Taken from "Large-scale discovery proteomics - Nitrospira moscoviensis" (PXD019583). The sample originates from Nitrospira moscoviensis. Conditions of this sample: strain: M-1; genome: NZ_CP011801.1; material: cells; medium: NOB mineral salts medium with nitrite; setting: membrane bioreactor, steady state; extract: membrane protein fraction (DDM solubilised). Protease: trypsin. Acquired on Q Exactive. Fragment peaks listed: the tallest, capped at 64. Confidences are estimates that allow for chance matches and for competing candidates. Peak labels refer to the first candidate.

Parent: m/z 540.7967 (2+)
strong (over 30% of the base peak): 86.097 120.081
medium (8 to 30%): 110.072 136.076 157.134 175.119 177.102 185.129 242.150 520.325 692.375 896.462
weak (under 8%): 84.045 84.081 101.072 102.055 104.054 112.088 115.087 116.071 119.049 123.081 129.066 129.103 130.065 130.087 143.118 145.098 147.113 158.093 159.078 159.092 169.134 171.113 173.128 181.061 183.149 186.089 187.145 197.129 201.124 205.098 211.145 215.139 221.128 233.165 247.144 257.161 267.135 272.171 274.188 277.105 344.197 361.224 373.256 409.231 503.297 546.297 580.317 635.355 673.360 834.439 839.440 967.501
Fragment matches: {"imm L/I": 86.097, "int. AG-CO": 101.072, "imm R-NH3": 112.088, "imm F": 120.081, "int. AG": 129.066, "a2": 157.134, "y1-NH3": 158.093, "y1": 175.119, "int. GF-CO": 177.102, "b2": 185.129, "int. GF": 205.098, "b3": 242.150, "int. FV": 247.144, "y2-NH3": 257.161, "y2": 274.188, "y3": 373.256, "y4-NH3": 503.297, "y4": 520.325, "y5": 635.355, "y6": 692.375, "y7": 839.440, "y8": 896.462, "y9": 967.501}
Rank 1: IAGFGN[Deamidated]FVVR
Confidence: 0.99
Modifications: deamidation on N6
Formula: C51H77N13O13
Theoretical neutral mass: 1079.5764 Da
Bonds covered: 9 of 9
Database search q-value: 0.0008
From protein: Integration host factor subunit alpha (ihfA, A0A0K2GJN3)